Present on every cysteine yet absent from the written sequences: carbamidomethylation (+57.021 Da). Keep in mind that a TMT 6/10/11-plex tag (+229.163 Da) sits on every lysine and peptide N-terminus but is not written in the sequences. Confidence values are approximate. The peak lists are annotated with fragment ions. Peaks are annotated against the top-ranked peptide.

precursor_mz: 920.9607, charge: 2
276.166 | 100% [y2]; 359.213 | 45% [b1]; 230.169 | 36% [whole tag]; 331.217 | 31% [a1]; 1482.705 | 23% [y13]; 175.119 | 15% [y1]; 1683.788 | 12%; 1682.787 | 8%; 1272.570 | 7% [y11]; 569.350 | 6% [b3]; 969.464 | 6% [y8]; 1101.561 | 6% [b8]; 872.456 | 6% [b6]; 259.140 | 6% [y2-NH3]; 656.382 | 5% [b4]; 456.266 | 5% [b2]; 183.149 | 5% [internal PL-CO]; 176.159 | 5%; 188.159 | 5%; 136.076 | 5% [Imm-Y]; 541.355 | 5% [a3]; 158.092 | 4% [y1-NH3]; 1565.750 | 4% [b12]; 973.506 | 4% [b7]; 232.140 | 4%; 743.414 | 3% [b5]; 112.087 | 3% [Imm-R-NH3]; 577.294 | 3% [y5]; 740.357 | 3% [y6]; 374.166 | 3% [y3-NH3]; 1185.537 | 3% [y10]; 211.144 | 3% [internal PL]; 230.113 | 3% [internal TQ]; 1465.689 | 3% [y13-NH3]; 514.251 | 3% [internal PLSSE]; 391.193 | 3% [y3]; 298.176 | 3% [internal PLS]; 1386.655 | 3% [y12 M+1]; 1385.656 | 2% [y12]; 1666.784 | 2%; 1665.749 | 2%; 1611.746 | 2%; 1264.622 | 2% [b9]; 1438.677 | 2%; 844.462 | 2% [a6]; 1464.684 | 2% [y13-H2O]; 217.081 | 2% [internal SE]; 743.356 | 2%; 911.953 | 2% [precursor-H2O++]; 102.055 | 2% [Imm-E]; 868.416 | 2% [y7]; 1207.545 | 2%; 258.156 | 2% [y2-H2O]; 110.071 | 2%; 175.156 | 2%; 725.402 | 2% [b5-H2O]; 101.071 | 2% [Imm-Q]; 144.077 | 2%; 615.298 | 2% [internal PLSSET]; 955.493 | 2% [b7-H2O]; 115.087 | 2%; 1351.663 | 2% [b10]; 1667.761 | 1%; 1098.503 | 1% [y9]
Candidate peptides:
* EPLSSETQYSVDTR, probability 0.99
Mods: only the fixed ones | Elemental formula: C75[13C]4H126N19[15N]O30 | Calculated monoisotopic mass: 1839.9053 Da | Mass error: +0.8 ppm | Intensity explained: 88% | Backbone bonds with an ion: 13 of 13 | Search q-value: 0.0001 | Observed mass: 1839.907 Da | Order not fixed by the main ion series: none

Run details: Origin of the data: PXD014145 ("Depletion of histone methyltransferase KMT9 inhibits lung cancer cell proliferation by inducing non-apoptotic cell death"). The sample derives from Homo sapiens. Recorded for this sample: strain: A549; material: cells; time: 3 days after transfection; medium: DMEM with 10% fetal calf serum; mixed conditions: siControl and siKMT9alpha knock-down, 4 replicates each. Protein digestion was performed with trypsin. Instrument and fragmentation method: Q Exactive, HCD.